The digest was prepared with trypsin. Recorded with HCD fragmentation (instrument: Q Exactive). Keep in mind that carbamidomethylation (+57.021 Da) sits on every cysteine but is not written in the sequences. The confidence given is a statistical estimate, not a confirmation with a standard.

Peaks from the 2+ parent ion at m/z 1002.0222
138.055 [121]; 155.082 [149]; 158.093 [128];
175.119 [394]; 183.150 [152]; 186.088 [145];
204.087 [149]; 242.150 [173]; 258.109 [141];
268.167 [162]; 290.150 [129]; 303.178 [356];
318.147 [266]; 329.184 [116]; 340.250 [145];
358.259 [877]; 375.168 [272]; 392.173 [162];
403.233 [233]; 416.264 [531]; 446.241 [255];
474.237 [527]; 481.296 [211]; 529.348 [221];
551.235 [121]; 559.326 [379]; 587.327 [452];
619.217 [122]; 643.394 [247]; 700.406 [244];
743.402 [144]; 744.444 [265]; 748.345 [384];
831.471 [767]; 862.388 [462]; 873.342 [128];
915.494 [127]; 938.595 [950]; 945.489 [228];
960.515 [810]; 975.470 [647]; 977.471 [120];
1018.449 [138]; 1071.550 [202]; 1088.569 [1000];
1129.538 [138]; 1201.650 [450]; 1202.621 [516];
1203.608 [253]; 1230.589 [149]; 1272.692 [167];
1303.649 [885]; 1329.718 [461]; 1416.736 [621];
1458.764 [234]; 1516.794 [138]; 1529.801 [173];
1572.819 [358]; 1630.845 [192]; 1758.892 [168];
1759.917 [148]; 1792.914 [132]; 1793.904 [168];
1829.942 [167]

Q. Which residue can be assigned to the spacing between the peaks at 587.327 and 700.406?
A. Observed 113.079, residue mass 113.084, matched to leucine or isoleucine (L/I).

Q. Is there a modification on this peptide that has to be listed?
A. No reportable modification.

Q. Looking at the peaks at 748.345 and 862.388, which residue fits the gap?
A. The match is asparagine (N): gap 114.043, residue mass 114.043.

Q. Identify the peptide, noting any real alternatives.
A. {"LPGYGVITNIINGGLECGR": "99%"}

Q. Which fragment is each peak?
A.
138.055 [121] ?; 155.082 [149] ?; 158.093 [128] y1-NH3;
175.119 [394] y1; 183.150 [152] a2; 186.088 [145] ?;
204.087 [149] ?; 242.150 [173] ?; 258.109 [141] ?;
268.167 [162] b3; 290.150 [129] ?; 303.178 [356] ?;
318.147 [266] int. PGY; 329.184 [116] int. ITN; 340.250 [145] ?;
358.259 [877] ?; 375.168 [272] int. PGYG; 392.173 [162] y3;
403.233 [233] ?; 416.264 [531] ?; 446.241 [255] ?;
474.237 [527] int. PGYGV; 481.296 [211] ?; 529.348 [221] ?;
551.235 [121] ?; 559.326 [379] a6; 587.327 [452] b6;
619.217 [122] ?; 643.394 [247] ?; 700.406 [244] b7;
743.402 [144] ?; 744.444 [265] ?; 748.345 [384] y7;
831.471 [767] ?; 862.388 [462] y8; 873.342 [128] ?;
915.494 [127] b9; 938.595 [950] ?; 945.489 [228] y18²⁺;
960.515 [810] ?; 975.470 [647] y9; 977.471 [120] ?;
1018.449 [138] ?; 1071.550 [202] ?; 1088.569 [1000] y10;
1129.538 [138] ?; 1201.650 [450] ?; 1202.621 [516] ?;
1203.608 [253] ?; 1230.589 [149] ?; 1272.692 [167] ?;
1303.649 [885] y12; 1329.718 [461] ?; 1416.736 [621] y13;
1458.764 [234] ?; 1516.794 [138] ?; 1529.801 [173] ?;
1572.819 [358] y15; 1630.845 [192] ?; 1758.892 [168] ?;
1759.917 [148] ?; 1792.914 [132] y17; 1793.904 [168] y17 isotope;
1829.942 [167] ?

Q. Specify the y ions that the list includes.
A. y1, y3, y7, y8, y9, y10, y12, y13, y15, y17 and y18.

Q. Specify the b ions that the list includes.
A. b3, b6, b7 and b9.

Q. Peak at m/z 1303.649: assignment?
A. That peak, m/z 1303.649, is y12: the last 12 residues (TNIINGGLECGR), charge 1+.